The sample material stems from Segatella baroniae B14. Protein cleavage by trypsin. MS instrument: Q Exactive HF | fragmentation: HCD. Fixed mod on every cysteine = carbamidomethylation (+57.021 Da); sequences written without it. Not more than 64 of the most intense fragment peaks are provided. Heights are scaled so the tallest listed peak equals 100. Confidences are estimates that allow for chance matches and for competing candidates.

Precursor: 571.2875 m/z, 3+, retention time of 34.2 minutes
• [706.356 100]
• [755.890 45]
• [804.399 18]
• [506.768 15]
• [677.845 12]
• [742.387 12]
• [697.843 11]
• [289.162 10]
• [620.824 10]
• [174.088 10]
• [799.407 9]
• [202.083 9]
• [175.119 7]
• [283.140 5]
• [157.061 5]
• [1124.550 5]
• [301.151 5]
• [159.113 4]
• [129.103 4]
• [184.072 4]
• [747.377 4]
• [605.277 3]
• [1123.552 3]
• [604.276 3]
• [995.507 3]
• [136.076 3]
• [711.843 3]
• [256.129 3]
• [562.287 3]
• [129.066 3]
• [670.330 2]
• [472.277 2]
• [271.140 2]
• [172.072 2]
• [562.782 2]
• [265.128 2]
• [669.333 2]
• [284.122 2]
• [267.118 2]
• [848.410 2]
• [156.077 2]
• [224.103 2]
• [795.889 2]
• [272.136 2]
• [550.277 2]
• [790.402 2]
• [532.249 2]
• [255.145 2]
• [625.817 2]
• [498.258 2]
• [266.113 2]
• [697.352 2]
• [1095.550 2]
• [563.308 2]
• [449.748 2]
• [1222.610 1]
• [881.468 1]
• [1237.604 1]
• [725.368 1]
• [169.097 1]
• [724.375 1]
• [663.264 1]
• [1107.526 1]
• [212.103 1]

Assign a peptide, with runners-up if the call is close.
NSVGNVENRPLNENR (0.99)

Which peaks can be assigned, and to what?
| m/z | ion |
|---|---|
| 175.119 | y1 |
| 289.162 | y2 |
| 532.249 | y4 |
| 742.387 | y6 |
| 449.748 | y7++ |
| 506.768 | y8++ |
| 620.824 | y10++ |
| 677.845 | y11++ |
| 706.356 | y12++ |
| 755.890 | y13++ |
| 799.407 | y14++ |
| 202.083 | b2 |
| 301.151 | b3 |
| 272.136 | y2-NH3 |
| 724.375 | y6-H2O |
| 995.507 | y8-NH3 |
| 498.258 | y8-NH3++ |
| 1123.552 | y9-H2O |
| 1124.550 | y9-NH3 |
| 562.287 | y9-H2O++ |
| 562.782 | y9-NH3++ |
| 669.333 | y11-NH3++ |
| 697.352 | y12-H2O++ |
| 697.843 | y12-NH3++ |
| 747.377 | y13-NH3++ |
| 790.402 | y14-H2O++ |
| 184.072 | b2-H2O |
| 283.140 | b3-H2O |
| 284.122 | b3-NH3 |
| 174.088 | a2 |
| 172.072 | internal GN |
| 271.140 | internal VGN |

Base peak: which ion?
The ion y12++ gives the peak at m/z 706.356; it corresponds to the last 12 residues (GNVENRPLNENR), charge 2+.

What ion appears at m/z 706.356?
m/z 706.356 is assigned as y12++, that is, the last 12 residues (GNVENRPLNENR), charge 2+.

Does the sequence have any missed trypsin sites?
None present.

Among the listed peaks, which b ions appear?
b2 and b3.